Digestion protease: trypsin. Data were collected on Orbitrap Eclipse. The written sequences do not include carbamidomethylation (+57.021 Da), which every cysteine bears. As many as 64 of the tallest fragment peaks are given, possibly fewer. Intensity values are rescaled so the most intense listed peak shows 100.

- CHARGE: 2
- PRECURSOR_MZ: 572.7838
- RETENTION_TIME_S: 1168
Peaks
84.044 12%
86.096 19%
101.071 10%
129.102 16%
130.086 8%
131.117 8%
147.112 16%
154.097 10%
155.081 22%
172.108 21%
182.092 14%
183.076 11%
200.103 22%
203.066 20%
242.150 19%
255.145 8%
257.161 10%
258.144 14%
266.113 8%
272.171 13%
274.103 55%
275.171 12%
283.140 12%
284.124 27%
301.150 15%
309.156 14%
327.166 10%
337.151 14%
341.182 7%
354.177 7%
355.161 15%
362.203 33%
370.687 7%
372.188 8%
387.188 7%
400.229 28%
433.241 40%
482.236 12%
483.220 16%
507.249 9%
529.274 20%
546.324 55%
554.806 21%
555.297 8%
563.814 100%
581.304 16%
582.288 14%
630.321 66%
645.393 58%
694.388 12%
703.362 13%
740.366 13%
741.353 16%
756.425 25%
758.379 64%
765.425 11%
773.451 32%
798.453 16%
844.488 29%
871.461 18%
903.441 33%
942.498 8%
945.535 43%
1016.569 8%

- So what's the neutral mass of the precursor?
  From (m/z − 1.00728) × 2 we get 1143.553 Da.

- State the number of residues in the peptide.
  Residue count: 11.

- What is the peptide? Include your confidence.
  #1 SDALQTEGAPR	0.99

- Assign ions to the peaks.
  84.044 (immonium E-H2O), 86.096 (immonium L/I), 101.071 (immonium Q), 203.066 (b2), 255.145 (y2-NH3), 272.171 (y2), 274.103 (b3), 355.161 (EGAP internal), 370.687 (y7-H2O^2+), 387.188 (b4), 400.229 (y4), 529.274 (y5), 630.321 (y6), 740.366 (y7-H2O), 741.353 (y7-NH3), 758.379 (y7), 871.461 (y8), 942.498 (y9)
Probable second peptide in the scan: QATAQVLASQK (2+, m/z 572.82): 147.112 (y1), 200.103 (b2), 275.171 (y2), 301.150 (b3), 362.203 (y3), 372.188 (b4), 433.241 (y4), 546.324 (y5), 645.393 (y6), 773.451 (y7), 844.488 (y8), 945.535 (y9), 1016.569 (y10)